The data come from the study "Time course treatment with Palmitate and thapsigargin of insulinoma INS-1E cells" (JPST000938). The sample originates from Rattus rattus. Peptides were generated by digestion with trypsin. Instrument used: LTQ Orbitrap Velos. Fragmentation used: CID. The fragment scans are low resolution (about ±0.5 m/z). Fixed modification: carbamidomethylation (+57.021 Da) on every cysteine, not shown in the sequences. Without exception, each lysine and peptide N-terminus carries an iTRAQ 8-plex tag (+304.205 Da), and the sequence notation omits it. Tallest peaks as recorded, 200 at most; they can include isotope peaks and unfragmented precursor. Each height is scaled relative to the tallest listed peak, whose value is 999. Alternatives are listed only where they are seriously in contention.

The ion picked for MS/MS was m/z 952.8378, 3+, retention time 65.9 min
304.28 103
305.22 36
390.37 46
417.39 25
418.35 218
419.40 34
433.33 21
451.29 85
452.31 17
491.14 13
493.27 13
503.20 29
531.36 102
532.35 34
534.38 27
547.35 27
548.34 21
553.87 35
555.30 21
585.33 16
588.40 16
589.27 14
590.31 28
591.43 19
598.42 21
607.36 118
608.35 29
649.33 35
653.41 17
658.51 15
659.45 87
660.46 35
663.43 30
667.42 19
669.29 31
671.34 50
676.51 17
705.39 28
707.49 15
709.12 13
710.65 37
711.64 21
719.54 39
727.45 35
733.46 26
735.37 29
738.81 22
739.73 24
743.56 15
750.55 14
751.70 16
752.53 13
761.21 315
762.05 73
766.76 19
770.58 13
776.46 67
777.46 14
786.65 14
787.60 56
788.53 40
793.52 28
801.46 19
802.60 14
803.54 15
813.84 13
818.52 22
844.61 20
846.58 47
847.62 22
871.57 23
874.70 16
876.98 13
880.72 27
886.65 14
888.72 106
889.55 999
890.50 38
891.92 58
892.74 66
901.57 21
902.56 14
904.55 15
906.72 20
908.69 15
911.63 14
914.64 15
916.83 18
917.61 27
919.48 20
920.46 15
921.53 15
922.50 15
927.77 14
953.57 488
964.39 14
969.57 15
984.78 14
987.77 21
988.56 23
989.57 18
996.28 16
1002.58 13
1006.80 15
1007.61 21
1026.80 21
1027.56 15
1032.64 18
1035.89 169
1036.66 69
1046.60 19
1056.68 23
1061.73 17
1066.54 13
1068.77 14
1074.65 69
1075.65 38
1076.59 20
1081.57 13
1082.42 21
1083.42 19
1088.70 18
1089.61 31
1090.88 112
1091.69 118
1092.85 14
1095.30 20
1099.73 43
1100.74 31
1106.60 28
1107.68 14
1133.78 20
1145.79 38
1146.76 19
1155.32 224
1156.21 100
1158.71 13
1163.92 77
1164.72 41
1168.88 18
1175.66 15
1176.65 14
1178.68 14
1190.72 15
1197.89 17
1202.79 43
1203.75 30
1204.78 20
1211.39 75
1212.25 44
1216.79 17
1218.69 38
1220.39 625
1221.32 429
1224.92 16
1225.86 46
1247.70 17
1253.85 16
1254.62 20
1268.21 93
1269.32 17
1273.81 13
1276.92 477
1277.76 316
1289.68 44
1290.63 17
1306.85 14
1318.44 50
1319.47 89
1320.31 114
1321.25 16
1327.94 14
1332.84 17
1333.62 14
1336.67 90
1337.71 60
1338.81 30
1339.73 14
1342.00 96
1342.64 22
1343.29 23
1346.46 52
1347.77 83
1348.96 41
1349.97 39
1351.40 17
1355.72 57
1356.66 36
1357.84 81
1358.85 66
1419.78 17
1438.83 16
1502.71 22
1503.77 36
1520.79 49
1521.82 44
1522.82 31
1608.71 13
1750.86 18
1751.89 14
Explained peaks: 304.28 y2 +ER, 451.29 y3 +F, 607.36 y4 +R, 793.52 y6 +AD, 1106.60 y9 +TVL, 1520.79 y13, 761.21 y13^2, 818.52 y14^2 +D, 1035.89 y18^2, 1099.73 y19^2 +Q, 1220.39 y21^2 +LQ, 418.35 b1 +I, 531.36 b2 +L, 659.45 b3 +Q, 787.60 b4 +Q, 844.61 b5 +G, 1074.65 b7 +TE, 1336.67 b9 +FD, 1276.92 b20^2, 1342.00 b21^2 +E, 590.31 y4-NH3, 705.39 y5-NH3, 889.55 y7-NH3, 988.56 y8-NH3, 1089.61 y9-NH3, 1155.32 y20-NH3^2, 1268.21 b20-H2O^2, 390.37 a1, 1090.88 y19-H2O^2 or y19-NH3^2, 419.40 b1 M+1, 452.31 y3 M+1, 532.35 b2 M+1, 608.35 y4 M+1, 660.46 b3 M+1, 890.50 y7-NH3 M+1, 989.57 y8-NH3 M+1, 1075.65 b7 M+1, 1107.68 y9 M+1, 1337.71 b9 M+1, 1521.82 y13 M+1
Candidate: ILQQGTEFDTLAETVLADRFER
Probability: 99%
Error: -2.0 ppm | Share of listed intensity explained: 46% | Cleavages seen: 14 of 21 | Protein match: Neurofibromin (Nf1, P97526)